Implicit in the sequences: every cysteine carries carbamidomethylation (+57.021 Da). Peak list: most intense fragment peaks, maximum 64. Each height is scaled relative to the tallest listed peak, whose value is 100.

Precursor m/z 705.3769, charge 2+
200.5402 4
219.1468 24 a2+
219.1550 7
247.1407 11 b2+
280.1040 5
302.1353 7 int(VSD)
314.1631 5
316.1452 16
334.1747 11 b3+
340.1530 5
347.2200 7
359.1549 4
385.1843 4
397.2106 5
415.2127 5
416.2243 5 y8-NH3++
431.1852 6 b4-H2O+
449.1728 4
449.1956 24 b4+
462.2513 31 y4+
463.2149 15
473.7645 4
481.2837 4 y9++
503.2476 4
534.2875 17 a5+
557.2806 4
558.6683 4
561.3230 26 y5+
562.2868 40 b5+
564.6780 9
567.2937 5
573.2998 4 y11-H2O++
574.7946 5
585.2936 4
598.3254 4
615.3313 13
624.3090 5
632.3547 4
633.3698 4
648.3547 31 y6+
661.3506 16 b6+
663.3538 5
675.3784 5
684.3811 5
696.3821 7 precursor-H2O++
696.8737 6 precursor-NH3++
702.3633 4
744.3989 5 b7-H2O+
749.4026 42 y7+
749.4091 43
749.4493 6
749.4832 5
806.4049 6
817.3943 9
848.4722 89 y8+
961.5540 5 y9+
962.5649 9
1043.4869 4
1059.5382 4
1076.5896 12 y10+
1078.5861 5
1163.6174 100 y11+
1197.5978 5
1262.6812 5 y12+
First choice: FVSDIVTSVDLSK [near certain]
Modifications: none
Chemical formula: C63H104N14O22
Monoisotopic mass: 1408.7450 Da
Mass error: -4.1 ppm
Matched intensity: 66%
Bonds covered: 9 of 12
Neutral mass: 1408.739 Da

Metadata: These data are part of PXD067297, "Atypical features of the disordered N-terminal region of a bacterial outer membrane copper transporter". The sample derives from Caulobacter vibrioides NA1000. Conditions of this sample: strain: NA1000; medium: PYE. Cleaved with trypsin. Mass spectrometer used: timsTOF Pro.